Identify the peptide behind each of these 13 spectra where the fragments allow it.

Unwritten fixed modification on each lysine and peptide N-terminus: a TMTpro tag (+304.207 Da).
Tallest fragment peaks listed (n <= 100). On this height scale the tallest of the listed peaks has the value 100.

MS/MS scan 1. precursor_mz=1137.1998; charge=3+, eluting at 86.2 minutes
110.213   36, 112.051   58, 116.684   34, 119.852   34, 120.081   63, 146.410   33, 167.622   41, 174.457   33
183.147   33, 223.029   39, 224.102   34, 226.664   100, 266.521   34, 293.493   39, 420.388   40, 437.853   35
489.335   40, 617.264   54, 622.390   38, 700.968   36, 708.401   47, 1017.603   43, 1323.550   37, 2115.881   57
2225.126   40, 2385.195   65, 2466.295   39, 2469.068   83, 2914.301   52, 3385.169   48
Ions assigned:
- 1323.55: y11
- 708.40: b3
- 2469.07: y21-H2O
- 1017.60: b6-H2O
- 120.08: imm F
Putative IDs:
1. QQFLTIN[+0.9840]GFPNNYWGWGGEDDDIFNR with an M+1 precursor [very weak, 35%]
2. QQFLTINGFPN[+0.9840]NYWGWGGEDDDIFNR with an M+1 precursor [very weak, 10%]
3. QQFLTINGFPNN[+0.9840]YWGWGGEDDDIFNR with an M+1 precursor [very weak, 5%]
4. QQFLTINGFPNNYWGWGGEDDDIFNR with an M+2 precursor [very weak, 5%]
Deamidation and a 13C precursor both add about 1 Da.

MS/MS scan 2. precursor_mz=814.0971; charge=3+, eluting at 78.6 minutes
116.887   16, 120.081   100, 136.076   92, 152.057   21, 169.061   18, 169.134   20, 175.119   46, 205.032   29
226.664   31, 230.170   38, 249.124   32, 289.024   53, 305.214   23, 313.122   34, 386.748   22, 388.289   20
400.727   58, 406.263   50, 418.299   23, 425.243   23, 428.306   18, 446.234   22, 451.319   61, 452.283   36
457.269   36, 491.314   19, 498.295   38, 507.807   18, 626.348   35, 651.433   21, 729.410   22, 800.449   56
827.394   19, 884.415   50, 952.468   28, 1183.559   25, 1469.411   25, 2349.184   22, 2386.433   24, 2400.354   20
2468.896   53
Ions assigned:
- 175.12: y1
- 446.23: y4
- 952.47: y8
- 406.26: b1
- 729.41: b4
- 800.45: b5
- 136.08: imm Y
- 305.21: tag ion
Putative IDs:
1. TPPEAIALCSSLLEYTPSSR with an M+1 precursor [strong, 90%]
Mods: only the fixed ones
Calculated monoisotopic mass: 2438.2688 Da

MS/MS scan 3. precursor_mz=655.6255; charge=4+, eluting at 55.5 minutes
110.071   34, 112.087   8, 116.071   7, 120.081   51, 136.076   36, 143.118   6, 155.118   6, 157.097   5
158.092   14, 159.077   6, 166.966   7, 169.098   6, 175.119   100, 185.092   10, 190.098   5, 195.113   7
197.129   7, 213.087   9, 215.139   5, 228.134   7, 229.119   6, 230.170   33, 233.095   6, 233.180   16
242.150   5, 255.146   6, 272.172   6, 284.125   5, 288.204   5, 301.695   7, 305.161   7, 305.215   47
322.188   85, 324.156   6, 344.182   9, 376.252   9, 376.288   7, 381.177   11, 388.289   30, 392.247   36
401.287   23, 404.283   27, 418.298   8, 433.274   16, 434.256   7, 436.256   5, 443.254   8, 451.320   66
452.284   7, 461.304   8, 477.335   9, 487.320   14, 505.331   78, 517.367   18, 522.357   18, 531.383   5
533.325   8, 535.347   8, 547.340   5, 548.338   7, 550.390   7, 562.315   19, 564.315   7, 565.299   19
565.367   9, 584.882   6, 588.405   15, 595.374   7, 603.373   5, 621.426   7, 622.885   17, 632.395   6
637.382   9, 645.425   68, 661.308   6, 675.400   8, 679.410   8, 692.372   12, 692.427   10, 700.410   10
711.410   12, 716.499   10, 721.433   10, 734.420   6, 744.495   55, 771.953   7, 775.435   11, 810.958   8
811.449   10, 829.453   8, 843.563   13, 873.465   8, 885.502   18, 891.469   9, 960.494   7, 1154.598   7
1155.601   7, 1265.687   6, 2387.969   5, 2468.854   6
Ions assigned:
- 451.32: y1
- 595.37: y3
- 692.43: y4
- 603.37: y8++
- 711.41: y10++
- 775.44: y11++
- 810.96: y12++
- 392.25: b1
- 505.33: b2
- 885.50: b6
- 675.40: y4-NH3
- 487.32: b2-H2O
- 477.34: a2
- 112.09: imm R-NH3
- 305.22: tag ion
Putative IDs:
1. SIPPEGLAQSELMRLPSGK with an M+1 precursor [very strong, 99%]
Mods: only the fixed ones
Calculated monoisotopic mass: 2617.4759 Da

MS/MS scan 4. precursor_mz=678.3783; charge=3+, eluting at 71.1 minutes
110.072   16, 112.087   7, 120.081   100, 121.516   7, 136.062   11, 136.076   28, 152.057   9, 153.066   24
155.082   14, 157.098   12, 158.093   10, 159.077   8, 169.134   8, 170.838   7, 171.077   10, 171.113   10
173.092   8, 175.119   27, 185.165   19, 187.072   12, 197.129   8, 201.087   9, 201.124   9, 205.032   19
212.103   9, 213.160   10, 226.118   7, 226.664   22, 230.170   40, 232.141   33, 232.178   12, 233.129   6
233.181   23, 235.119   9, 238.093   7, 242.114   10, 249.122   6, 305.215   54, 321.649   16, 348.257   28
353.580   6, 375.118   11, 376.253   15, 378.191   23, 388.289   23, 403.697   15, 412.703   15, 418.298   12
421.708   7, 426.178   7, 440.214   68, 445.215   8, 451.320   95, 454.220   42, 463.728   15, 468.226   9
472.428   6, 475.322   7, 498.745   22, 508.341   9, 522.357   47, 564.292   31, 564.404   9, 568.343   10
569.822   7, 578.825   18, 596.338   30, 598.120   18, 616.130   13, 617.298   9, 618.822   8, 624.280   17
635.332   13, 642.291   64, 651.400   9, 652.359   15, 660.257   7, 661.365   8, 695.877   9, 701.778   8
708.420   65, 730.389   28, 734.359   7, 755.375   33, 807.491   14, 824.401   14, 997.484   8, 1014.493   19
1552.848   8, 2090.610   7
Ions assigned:
- 451.32: y1
- 522.36: y2
- 651.40: y3
- 708.42: y4
- 807.49: y5
- 440.21: b1
- 642.29: b3
- 755.38: b4
- 1014.49: b7
- 624.28: b3-H2O
- 824.40: b5-H2O
- 305.22: tag ion
Putative IDs:
1. C[+31.9898]MALSTAVLVGEAK [strong, 90%]
Mods: dioxidation on C1
Calculated monoisotopic mass: 2032.1194 Da

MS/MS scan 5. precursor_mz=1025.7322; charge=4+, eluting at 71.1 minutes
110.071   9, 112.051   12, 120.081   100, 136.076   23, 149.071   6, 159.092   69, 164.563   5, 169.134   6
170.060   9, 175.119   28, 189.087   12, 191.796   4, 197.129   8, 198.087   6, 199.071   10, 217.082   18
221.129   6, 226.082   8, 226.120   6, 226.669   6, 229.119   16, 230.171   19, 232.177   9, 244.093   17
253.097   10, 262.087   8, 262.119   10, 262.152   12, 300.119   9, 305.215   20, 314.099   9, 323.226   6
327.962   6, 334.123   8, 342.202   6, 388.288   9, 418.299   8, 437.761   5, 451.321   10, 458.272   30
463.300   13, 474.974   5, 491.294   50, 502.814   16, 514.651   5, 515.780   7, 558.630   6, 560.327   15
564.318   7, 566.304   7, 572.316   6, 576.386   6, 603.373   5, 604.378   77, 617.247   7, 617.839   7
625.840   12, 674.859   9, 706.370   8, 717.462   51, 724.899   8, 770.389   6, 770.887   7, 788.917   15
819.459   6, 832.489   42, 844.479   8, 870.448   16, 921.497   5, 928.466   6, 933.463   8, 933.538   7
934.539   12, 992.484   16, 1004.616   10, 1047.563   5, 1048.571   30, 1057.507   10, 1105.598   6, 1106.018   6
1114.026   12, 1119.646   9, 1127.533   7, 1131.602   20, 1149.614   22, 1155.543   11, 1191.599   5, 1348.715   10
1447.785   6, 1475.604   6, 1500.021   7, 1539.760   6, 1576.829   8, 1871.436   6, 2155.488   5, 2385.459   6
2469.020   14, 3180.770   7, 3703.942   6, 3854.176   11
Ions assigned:
- 175.12: y1
- 262.15: y2
- 458.27: y4
- 572.32: y5
- 1004.62: y6
- 502.81: y6++
- 1119.65: y7
- 560.33: y7++
- 617.84: y8++
- 1348.72: y9
- 674.86: y9++
- 1447.79: y10
- 1576.83: y11
- 788.92: y11++
- 870.45: y12++
- 992.48: y14++
- 1114.03: y16++
- 491.29: b1
- 604.38: b2
- 717.46: b3
- 832.49: b4
- 933.54: b5
- 1048.57: b6
- 1149.61: b7
- 1539.76: b10
- 221.13: y4-NH3++
- 1131.60: b7-H2O
- 463.30: a1
- 576.39: a2
- 169.13: internal PV-CO
- 189.09: internal DT-CO
- 197.13: internal PV
- 199.07: internal DT-H2O
- 217.08: internal DT
- 226.08: internal NE-H2O
- 229.12: internal LD
- 244.09: internal NE
- 262.09: internal M[+15.9949]N
- 262.12: internal FN
- 334.12: internal WM[+15.9949]
- 342.20: internal ILD
- 120.08: imm F
- 136.08: imm Y
- 159.09: imm W
- 305.22: tag ion
- 934.54: b5 iso1
Putative IDs:
1. WILDTDTFNEWM[+15.9949]NEEDYEVNDDKNPVSR with an M+1 precursor [strong, 90%]
Mods: oxidation on M12
Calculated monoisotopic mass: 4097.9086 Da

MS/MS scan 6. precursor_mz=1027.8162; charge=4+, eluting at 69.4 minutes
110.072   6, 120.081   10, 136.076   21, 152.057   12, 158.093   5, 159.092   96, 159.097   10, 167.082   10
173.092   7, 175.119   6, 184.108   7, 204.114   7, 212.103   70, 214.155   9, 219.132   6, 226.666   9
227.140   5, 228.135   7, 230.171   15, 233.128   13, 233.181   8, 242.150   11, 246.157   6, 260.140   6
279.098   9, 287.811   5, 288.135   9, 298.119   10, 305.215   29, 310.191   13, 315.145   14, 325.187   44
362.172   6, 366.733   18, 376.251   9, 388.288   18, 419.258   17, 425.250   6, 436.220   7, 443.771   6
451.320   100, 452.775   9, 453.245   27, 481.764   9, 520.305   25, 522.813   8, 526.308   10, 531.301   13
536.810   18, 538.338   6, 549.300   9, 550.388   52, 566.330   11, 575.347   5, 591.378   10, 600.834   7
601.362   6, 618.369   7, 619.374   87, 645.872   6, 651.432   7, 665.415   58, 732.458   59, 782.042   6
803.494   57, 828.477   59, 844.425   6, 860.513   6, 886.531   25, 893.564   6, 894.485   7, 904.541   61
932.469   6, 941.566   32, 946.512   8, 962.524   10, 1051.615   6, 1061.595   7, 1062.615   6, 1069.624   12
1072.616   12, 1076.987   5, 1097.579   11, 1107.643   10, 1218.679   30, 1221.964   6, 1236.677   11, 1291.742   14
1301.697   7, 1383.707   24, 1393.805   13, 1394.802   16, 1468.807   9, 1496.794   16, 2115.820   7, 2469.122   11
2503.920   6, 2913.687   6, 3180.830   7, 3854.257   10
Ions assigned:
- 451.32: y1
- 550.39: y2
- 665.42: y3
- 828.48: y4
- 941.57: y5
- 1069.62: y6
- 1393.81: y9
- 419.26: b1
- 520.31: b2
- 619.37: b3
- 732.46: b4
- 803.49: b5
- 904.54: b6
- 1218.68: b8
- 1051.62: y6-H2O
- 526.31: y6-H2O++
- 601.36: b3-H2O
- 886.53: b6-H2O
- 1072.62: b7-H2O
- 591.38: a3
- 173.09: internal AT
- 184.11: internal PN-CO
- 212.10: internal PN
- 214.16: internal LQ-CO
- 228.14: internal NL
- 242.15: internal LQ
- 260.14: internal TW-CO
- 279.10: internal YD
- 288.14: internal TW
- 315.15: internal WQ
- 325.19: internal IPN
- 362.17: internal PYT
- 453.25: internal PNLQ
- 566.33: internal PNLQL
- 136.08: imm Y
- 159.09: imm W
- 305.22: tag ion
- 1394.80: y9 iso1
Putative IDs:
1. NTVLATWQPYTTSKDGTAGIPNLQLYDVK with an M+1 precursor [strong, 85%]
2. NTVLATWQPYTTSKDGTAGIPN[+0.9840]LQLYDVK [very weak, 10%]
Deamidation and a 13C precursor both add about 1 Da.
Mods: only the fixed ones
Calculated monoisotopic mass: 4106.2510 Da

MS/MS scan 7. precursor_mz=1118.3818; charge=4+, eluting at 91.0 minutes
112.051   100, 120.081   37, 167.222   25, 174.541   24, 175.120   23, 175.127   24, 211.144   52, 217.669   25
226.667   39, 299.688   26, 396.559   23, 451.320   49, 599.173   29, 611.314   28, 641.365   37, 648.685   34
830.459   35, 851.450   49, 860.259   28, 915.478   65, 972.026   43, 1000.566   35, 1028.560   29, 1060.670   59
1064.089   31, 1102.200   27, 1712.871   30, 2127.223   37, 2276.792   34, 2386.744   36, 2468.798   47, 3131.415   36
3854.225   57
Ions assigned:
- 451.32: y1
- 1060.67: y7
- 641.37: b6++
- 851.45: b9++
- 915.48: b10++
- 972.03: b11++
- 1028.56: b12++
- 1064.09: b13++
- 120.08: imm F
Putative IDs:
1. ESQAKEQYEQILAFVQGTVAEGAPIIPISAQLK with an M+1 precursor [strong, 85%]
Mods: only the fixed ones
Calculated monoisotopic mass: 4468.5039 Da

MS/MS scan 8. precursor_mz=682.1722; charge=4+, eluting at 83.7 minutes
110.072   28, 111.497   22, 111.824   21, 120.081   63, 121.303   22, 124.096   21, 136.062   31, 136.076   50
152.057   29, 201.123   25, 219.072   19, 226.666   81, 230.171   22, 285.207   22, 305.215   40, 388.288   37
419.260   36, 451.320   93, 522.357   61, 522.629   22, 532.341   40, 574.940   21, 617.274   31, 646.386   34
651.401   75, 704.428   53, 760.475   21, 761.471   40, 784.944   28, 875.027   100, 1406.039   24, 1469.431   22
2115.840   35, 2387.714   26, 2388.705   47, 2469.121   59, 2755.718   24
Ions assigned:
- 451.32: y1
- 522.36: y2
- 651.40: y3
- 419.26: b1
- 532.34: b2
- 646.39: b3
- 704.43: b7++
- 875.03: b10++
- 305.22: tag ion
Putative IDs:
1. NINITKDLLDLLVEAK with an M+1 precursor [very strong, 99%]
Mods: only the fixed ones
Calculated monoisotopic mass: 2723.6619 Da

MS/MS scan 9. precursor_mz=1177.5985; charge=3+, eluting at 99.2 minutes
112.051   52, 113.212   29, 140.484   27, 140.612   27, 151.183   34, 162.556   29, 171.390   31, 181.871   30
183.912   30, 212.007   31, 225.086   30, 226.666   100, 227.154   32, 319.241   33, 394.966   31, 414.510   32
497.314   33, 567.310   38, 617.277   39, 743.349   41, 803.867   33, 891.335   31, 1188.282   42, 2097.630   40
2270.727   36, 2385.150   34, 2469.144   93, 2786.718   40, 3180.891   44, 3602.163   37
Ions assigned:
- 617.28: y12++
- 497.31: b3++
Putative IDs:
1. KQQDSLDVVDSSVSSLCLSNTASSHGTR with an M+1 precursor [very weak, 30%]
2. KQQDSLDVVDSSVSSLCLSN[+0.9840]TASSHGTR [very weak, 20%]
3. M[+15.9949]GQDYYSVLGITRNSEDAQIKQAYR [very weak, 10%]

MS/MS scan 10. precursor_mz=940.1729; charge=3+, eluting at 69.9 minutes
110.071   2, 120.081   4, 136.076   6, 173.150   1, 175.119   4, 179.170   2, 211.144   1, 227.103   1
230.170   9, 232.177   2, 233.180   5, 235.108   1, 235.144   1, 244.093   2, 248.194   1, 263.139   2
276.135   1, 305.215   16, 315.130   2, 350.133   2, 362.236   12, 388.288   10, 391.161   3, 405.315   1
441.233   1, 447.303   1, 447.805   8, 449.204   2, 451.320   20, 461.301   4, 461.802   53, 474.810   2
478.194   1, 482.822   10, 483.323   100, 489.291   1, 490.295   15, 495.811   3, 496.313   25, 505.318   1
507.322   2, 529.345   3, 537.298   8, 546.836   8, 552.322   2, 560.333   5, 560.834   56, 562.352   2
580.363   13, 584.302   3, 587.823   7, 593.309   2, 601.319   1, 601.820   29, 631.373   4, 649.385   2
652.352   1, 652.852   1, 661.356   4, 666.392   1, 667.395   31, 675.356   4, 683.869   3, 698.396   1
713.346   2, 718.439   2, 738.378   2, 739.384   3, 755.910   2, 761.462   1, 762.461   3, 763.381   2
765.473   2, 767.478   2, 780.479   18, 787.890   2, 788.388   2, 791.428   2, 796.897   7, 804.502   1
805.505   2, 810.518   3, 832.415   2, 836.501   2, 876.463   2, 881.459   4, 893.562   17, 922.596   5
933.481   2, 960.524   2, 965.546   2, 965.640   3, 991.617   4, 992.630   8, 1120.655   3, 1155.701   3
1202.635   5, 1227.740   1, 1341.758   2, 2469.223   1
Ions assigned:
- 451.32: y1
- 580.36: y2
- 667.40: y3
- 780.48: y4
- 893.56: y5
- 992.63: y6
- 1155.70: y7
- 1341.76: y9
- 362.24: b1
- 490.30: b2
- 922.60: b3
- 461.80: b3++
- 537.30: b4++
- 1202.64: b5
- 601.82: b5++
- 675.36: b6++
- 739.38: b7++
- 796.90: b8++
- 832.42: b9++
- 562.35: y2-H2O
- 649.39: y3-H2O
- 762.46: y4-H2O
- 593.31: b5-NH3++
- 787.89: b8-H2O++
- 788.39: b8-NH3++
- 235.11: internal AY
- 235.14: internal YV-CO
- 244.09: internal QD
- 263.14: internal YV
- 276.14: internal FQ
- 315.13: internal QDA
- 350.13: internal DAY
- 391.16: internal FQD
- 449.20: internal DAYV
- 478.19: internal QDAY
- 584.30: internal KC[+47.9847]
- 713.35: internal KC[+47.9847]E
- 120.08: imm F
- 136.08: imm Y
- 305.22: tag ion
Putative IDs:
1. GQKC[+47.9847]EFQDAYVLLSEK [strong, 90%]
Mods: trioxidation on C4
Calculated monoisotopic mass: 2817.5040 Da

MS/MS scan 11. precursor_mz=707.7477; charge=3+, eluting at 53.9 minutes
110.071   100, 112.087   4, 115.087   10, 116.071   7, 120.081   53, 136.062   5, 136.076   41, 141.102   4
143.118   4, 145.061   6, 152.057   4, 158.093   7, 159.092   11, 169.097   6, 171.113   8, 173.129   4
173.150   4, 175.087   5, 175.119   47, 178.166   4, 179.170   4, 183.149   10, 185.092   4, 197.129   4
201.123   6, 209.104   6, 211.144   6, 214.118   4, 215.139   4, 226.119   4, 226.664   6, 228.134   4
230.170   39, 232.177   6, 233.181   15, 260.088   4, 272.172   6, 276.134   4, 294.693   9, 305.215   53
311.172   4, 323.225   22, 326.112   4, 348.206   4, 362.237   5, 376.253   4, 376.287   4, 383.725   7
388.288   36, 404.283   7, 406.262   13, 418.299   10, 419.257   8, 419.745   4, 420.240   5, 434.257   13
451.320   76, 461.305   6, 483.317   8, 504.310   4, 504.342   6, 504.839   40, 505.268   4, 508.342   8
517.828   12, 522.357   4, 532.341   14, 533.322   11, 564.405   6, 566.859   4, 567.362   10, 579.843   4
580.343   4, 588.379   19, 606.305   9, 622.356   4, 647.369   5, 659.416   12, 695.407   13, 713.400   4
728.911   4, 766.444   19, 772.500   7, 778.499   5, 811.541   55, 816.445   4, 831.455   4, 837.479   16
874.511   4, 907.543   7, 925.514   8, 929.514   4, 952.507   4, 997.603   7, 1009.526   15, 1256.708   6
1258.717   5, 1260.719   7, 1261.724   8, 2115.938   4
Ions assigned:
- 451.32: y1
- 588.38: y2
- 294.69: y2++
- 659.42: y3
- 772.50: y4
- 419.26: b1
- 532.34: b2
- 695.41: b3
- 766.44: b4
- 837.48: b5
- 952.51: b6
- 1009.53: b7
- 504.34: a2
- 228.13: internal GIG
- 110.07: imm H
- 136.08: imm Y
- 305.22: tag ion
Putative IDs:
1. NLYAAN[+0.9840]GIGAVLAHK [very strong, 99%]
Mods: deamidation on N6
Calculated monoisotopic mass: 2120.2239 Da

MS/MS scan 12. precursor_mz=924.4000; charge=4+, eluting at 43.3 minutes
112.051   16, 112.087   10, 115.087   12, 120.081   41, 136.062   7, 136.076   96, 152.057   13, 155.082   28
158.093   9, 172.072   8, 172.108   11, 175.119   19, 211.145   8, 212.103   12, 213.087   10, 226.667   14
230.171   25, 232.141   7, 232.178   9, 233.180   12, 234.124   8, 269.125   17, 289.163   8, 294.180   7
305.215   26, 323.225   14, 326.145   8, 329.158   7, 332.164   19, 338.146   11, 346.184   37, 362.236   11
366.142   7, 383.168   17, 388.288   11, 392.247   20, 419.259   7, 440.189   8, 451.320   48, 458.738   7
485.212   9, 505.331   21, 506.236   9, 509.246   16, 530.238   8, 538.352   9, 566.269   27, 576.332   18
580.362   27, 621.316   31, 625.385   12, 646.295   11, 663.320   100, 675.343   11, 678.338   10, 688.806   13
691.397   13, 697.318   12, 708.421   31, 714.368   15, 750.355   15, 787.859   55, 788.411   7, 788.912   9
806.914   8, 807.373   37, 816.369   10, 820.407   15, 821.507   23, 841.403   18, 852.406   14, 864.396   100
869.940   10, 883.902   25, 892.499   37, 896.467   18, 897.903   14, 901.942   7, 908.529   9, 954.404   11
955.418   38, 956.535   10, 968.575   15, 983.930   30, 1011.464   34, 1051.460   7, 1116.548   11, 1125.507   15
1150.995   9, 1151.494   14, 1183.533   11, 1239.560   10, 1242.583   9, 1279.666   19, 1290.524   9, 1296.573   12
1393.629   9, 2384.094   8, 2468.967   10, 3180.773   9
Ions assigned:
- 175.12: y1
- 232.14: y2
- 289.16: y3
- 346.18: y4
- 509.25: y5
- 566.27: y6
- 663.32: y7
- 332.16: y7++
- 750.36: y8
- 807.37: y9
- 864.40: y10
- 1011.46: y11
- 506.24: y11++
- 1125.51: y12
- 1239.56: y14
- 1296.57: y15
- 1393.63: y16
- 697.32: y16++
- 362.24: b1
- 419.26: b2
- 621.32: b4
- 678.34: b5
- 841.40: b6
- 787.86: b14++
- 816.37: b15++
- 897.90: b16++
- 955.42: b17++
- 983.93: b18++
- 1151.00: b22++
- 158.09: y1-NH3
- 329.16: y4-NH3
- 646.30: y7-NH3
- 688.81: y16-NH3++
- 155.08: internal GP
- 172.07: internal GN
- 212.10: internal GGP
- 269.13: internal GGGP
- 383.17: internal PGGGN
- 530.24: internal PGGGNF
- 112.09: imm R-NH3
- 120.08: imm F
- 136.08: imm Y
- 305.22: tag ion
- 1151.49: b22++ iso1
Putative IDs:
1. GGSDGYGSGRGFGDGYN[+0.9840]GYGGGPGGGNFGGSPGYGGGR with an M+1 precursor [strong, 90%]
Mods: deamidation on N17
Calculated monoisotopic mass: 3692.5862 Da

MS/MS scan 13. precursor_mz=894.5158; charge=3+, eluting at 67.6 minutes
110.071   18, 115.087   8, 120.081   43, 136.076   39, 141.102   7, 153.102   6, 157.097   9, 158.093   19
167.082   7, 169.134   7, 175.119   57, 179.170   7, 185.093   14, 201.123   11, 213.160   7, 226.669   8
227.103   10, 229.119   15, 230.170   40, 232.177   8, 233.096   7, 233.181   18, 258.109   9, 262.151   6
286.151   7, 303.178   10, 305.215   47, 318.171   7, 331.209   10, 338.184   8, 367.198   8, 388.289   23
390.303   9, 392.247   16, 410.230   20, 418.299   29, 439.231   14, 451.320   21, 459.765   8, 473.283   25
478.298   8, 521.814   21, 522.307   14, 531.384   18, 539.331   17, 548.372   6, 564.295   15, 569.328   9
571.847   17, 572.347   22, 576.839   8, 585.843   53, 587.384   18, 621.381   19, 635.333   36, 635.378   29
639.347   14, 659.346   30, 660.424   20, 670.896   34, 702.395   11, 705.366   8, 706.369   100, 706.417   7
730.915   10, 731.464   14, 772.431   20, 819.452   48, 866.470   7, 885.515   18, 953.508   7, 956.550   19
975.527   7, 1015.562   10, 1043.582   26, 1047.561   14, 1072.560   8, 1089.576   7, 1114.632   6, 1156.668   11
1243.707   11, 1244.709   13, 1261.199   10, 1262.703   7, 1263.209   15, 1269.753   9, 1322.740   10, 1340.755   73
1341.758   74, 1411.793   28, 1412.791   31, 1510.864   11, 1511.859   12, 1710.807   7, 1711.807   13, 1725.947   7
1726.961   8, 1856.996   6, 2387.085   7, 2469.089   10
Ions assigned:
- 175.12: y1
- 303.18: y3
- 473.28: y5
- 659.35: y7
- 772.43: y8
- 885.52: y9
- 956.55: y10
- 1043.58: y11
- 1156.67: y12
- 1243.71: y13
- 1340.76: y14
- 1411.79: y15
- 1510.86: y16
- 1725.95: y18
- 1857.00: y19
- 392.25: b1
- 478.30: b3++
- 521.81: b4++
- 585.84: b5++
- 1269.75: b6
- 635.38: b6++
- 670.90: b7++
- 158.09: y1-NH3
- 286.15: y3-NH3
- 1322.74: y14-H2O
- 576.84: b5-H2O++
- 1244.71: b20-H2O++
- 258.11: internal GEA
- 569.33: internal PSLSAL
- 305.22: tag ion
- 1341.76: y14 iso1
- 1412.79: y15 iso1
- 1511.86: y16 iso1
- 1726.96: y18 iso1
Putative IDs:
1. SKMSQVAPSLSALIGEAVGAR with an M+1 precursor [very strong, 99%]
Mods: only the fixed ones
Calculated monoisotopic mass: 2679.5239 Da

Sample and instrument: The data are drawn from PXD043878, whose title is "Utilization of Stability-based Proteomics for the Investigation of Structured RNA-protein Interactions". The sample material stems from Homo sapiens. Proteins were cut into peptides with trypsin. Tandem mass spectra were obtained on Orbitrap Exploris 480 by means of HCD fragmentation.